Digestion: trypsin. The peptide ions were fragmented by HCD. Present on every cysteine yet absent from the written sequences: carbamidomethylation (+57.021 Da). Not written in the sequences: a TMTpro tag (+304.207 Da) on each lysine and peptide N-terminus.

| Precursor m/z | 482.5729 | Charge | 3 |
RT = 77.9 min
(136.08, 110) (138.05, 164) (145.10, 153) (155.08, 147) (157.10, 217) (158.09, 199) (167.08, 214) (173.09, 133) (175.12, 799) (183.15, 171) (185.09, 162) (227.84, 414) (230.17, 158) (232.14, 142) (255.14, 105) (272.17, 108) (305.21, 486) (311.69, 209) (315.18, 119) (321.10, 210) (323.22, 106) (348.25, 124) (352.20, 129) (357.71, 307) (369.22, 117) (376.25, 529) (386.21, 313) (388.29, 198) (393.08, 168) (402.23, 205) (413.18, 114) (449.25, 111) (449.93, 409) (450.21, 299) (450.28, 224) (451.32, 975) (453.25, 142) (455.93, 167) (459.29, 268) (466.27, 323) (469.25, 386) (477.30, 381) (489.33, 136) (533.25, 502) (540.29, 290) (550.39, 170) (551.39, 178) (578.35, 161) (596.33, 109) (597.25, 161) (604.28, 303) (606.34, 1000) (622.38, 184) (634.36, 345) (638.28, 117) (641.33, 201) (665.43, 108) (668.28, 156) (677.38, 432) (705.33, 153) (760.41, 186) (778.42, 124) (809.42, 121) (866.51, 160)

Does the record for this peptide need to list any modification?
Yes - oxidation on M7 and oxidation on M9.

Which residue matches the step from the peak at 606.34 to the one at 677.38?
The residue mass of alanine (A) is 71.04, which matches the gap of 71.04.

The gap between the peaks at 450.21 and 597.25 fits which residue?
The two peaks differ by 147.04; this matches methionine (M) with oxidation, residue mass 147.04.

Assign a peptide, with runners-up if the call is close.
ATEATAM[Oxidation]AM[Oxidation]GR
Conf.: 0.99

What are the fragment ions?
606.34,b3
175.12,y1
376.25,b1
533.25,y5-CH4SO
305.21,tag ion
677.38,b4
477.30,b2
386.21,y4-CH4SO
604.28,y6-CH4SO
450.21,y4
459.29,b2-H2O
158.09,y1-NH3
760.41,b5-H2O
578.35,a3
597.25,y5
668.28,y6
705.33,y7-CH4SO
232.14,y2
778.42,b5
348.25,a1
315.18,y3-CH4SO

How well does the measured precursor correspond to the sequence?
The calculated m/z is 482.5731, so the error is -0.4 ppm.

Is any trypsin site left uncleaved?
Zero.